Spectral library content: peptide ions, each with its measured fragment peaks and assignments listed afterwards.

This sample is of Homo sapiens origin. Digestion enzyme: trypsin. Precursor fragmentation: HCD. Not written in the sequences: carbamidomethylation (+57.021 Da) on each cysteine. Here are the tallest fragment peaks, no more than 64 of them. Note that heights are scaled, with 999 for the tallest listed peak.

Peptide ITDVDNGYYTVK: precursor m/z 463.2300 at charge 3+
119.0494;34
129.1026;83 y1-H2O
130.0867;78 y1-NH3
136.0761;775 immonium Y
142.1228;43
147.1132;219 y1
173.1290;22 internal TV-CO
187.1084;159 internal DV-CO
187.1445;160 a2
189.0875;19 internal TD-CO
193.0981;65
201.1237;76 internal TV
212.0667;38
215.1052;83 internal DV
215.1395;200 b2
217.0826;121 internal TD
230.0779;41 internal DN
246.1815;179 y2
247.1082;59 internal YT-H2O
255.6503;103 y4++
265.1191;34 internal YT
290.1137;54
312.1566;42 b3-H2O
316.1512;38 internal TDV
330.1302;27 internal DVD
330.1661;145 b3
337.1826;53 y5++
346.1772;53
347.2296;320 y3
359.0289;253
387.1286;65
401.2396;101 a4
405.1414;85
408.1841;86
417.1906;119
429.0895;163
429.2342;94 b4
431.1780;70 internal TDVD
445.1207;69
446.1229;88
447.1167;21
464.9594;91
492.2833;119 y4-H2O
510.2937;999 y4
544.2626;142 b5
619.2378;54
628.7938;19 y11-H2O++
673.3560;204 y5
680.2954;20
697.3151;36 b7-H2O
698.3046;58 b7-NH3
715.3306;131 b7
720.2819;85
730.3793;232 y6
745.6578;19
809.3820;39
833.3727;20
844.4244;60 y7
861.3624;39 b8-NH3
924.4129;35
941.4365;90 y8-H2O
942.4219;118 y8-NH3
959.4469;54 y8
1040.5015;35 y9-H2O
Confidence: firm, 99%